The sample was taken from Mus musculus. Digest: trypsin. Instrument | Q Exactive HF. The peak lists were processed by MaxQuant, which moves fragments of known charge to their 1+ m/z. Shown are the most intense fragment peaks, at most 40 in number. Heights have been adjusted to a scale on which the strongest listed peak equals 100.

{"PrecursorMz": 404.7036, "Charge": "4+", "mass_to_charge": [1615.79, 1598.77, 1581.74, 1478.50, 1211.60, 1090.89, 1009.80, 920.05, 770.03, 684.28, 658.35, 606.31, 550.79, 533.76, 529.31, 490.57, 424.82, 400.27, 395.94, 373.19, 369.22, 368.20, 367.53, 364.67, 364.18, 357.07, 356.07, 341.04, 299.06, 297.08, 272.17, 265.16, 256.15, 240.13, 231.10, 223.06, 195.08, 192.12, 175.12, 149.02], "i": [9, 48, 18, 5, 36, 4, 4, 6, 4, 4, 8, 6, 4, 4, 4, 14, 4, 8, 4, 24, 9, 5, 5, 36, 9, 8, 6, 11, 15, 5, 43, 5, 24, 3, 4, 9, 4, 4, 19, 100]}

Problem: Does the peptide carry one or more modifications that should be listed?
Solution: No reportable modification.

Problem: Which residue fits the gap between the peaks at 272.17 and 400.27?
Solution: The interval measures 128.10 and matches lysine (K), residue mass 128.09.

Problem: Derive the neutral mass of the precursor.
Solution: 1614.785 Da, calculated as (m/z − 1.00728) × 4.

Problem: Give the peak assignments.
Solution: 175.12 [y1], 272.17 [y2], 400.27 [y3], 529.31 [y4], 265.16 [y4^2], 658.35 [y5], 550.79 [y9^2], 367.53 [y9^3], 192.12 [y3-17^2], 256.15 [y4-18^2], 1211.60 [y10-18], 606.31 [y10-18^2], 240.13 [b2-18], 684.28 [b6-17], 1615.79 [parent]

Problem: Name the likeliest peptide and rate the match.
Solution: KEEEGQKEEEKPR
How sure: 99%